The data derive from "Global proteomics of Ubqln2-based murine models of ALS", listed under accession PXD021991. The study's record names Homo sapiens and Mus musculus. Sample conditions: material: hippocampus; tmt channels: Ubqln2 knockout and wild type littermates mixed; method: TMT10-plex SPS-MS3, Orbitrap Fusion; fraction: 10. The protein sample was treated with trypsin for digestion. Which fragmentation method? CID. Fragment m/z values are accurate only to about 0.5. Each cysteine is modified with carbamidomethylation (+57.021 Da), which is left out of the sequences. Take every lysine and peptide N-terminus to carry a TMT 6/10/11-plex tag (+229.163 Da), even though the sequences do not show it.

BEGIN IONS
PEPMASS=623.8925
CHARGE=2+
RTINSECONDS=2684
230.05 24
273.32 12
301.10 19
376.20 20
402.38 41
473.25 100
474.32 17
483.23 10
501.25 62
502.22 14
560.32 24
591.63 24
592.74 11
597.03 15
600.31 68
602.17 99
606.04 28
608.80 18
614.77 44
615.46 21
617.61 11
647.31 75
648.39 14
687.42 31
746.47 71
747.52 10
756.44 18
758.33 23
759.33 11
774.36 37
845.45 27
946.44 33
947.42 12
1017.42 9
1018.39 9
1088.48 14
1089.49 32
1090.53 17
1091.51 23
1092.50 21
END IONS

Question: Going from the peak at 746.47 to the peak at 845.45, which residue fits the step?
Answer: Observed difference: 98.98. Matching residue: valine (V). Residue mass: 99.07.

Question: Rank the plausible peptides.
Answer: ATVVSSPK
Reliability: very high, 99%

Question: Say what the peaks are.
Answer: 301.10 b1, 376.20 y1, 473.25 y2 or a3, 483.23 b3-H2O, 501.25 b3, 502.22 b3 13C, 560.32 y3, 600.31 b4, 614.77 parent-H2O^2+, 647.31 y4, 648.39 y4 13C, 687.42 b5, 746.47 y5, 747.52 y5 13C, 756.44 b6-H2O, 774.36 b6, 845.45 y6, 946.44 y7, 947.42 y7 13C

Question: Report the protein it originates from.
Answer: Zinc finger protein 638 (Znf638, Q61464, Mus musculus), residues 1395 to 1402; it is shared, with other genes numbering 1.